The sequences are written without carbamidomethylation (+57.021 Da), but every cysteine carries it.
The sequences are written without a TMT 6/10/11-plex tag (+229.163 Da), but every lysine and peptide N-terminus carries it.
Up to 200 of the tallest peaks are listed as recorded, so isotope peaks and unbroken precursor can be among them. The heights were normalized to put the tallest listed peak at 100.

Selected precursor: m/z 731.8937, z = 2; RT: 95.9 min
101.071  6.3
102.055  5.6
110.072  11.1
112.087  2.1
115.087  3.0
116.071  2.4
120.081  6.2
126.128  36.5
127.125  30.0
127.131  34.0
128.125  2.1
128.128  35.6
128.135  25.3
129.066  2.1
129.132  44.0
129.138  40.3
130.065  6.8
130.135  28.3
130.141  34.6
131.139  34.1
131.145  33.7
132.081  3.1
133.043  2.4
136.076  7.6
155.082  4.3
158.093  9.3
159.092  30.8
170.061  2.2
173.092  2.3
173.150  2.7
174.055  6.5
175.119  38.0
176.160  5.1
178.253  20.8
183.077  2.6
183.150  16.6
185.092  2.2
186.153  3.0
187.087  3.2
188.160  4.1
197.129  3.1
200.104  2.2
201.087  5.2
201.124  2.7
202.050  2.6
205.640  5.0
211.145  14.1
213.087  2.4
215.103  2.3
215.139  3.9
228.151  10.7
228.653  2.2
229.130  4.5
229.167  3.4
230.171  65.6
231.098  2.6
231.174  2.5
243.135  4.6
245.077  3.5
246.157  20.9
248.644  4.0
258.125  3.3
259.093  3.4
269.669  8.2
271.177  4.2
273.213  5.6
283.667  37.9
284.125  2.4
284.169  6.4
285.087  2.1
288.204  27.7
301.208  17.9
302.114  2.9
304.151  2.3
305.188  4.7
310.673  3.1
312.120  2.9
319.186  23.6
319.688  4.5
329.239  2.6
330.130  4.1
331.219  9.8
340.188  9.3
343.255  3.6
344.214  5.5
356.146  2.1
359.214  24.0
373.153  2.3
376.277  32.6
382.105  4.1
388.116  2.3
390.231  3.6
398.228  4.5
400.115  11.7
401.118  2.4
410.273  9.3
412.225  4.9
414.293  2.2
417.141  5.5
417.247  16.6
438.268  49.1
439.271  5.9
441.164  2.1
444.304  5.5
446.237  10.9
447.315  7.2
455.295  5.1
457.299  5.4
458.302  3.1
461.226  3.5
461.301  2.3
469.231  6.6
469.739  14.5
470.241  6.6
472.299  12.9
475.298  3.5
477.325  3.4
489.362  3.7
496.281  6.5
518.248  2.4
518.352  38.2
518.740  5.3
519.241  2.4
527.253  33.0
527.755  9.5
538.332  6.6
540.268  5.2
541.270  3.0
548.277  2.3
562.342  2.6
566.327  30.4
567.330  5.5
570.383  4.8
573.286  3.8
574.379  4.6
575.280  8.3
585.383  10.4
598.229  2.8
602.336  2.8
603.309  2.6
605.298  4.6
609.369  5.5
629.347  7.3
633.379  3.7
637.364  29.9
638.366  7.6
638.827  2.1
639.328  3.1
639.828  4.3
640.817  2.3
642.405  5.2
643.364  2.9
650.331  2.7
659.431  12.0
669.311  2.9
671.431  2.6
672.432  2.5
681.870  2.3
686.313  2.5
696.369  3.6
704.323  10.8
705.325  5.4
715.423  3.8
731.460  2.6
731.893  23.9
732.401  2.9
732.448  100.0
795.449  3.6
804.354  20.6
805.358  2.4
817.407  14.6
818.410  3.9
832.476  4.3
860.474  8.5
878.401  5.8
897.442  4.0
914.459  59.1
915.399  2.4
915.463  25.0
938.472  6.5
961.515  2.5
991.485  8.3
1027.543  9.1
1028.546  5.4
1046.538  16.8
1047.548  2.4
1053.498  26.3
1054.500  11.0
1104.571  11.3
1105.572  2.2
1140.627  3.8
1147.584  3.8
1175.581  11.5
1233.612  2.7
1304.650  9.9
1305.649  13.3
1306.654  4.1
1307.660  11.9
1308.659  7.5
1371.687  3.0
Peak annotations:
  102.055 immonium E
  112.087 immonium R-NH3
  126.128 tag reporter
  127.125 tag reporter
  127.131 tag reporter
  128.125 tag reporter
  128.128 tag reporter
  128.135 tag reporter
  129.132 tag reporter
  129.138 tag reporter
  130.135 tag reporter
  130.141 tag reporter
  131.139 tag reporter
  131.145 tag reporter
  158.093 y1-NH3+
  159.092 immonium W
  175.119 y1+
  230.171 cleaved tag
  231.174 cleaved tag isotope
  271.177 y2-NH3+
  288.204 y2+
  331.219 a1+
  359.214 b1+
  417.247 y3+
  444.304 a2+
  472.299 b2+
  585.383 b3+
  603.309 y5+
  642.405 b4+
  731.893 p++
  732.401 p++ isotope
  804.354 y6-NH3+
  805.358 y6-NH3+ isotope
  832.476 a5+
  860.474 b5+
  878.401 y7+
  991.485 y8+
  1046.538 b7+
  1047.548 b7+ isotope
  1104.571 y9+
  1105.572 y9+ isotope
  1147.584 a8+
  1175.581 b8+
Best hit: ELLGW(diox)ADEIR
Estimated confidence: 90%
Could also be: none
Modifications: dioxidation on W5; Monoisotopic mass: 1461.7666 Da; Precursor mass error: +4.2 ppm; Intensity explained: 39%; Bond coverage: 8 of 9; Protein: Pyruvate, phosphate dikinase (Dhaf_4251, B8FUI7); Measured neutral mass: 1461.773 Da

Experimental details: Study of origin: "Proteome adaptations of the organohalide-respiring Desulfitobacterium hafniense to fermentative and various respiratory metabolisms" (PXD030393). Taxon: Desulfitobacterium hafniense DCB-2. Enzyme: trypsin. The peptide ions were fragmented by HCD; the mass spectrometer was Orbitrap Fusion Lumos.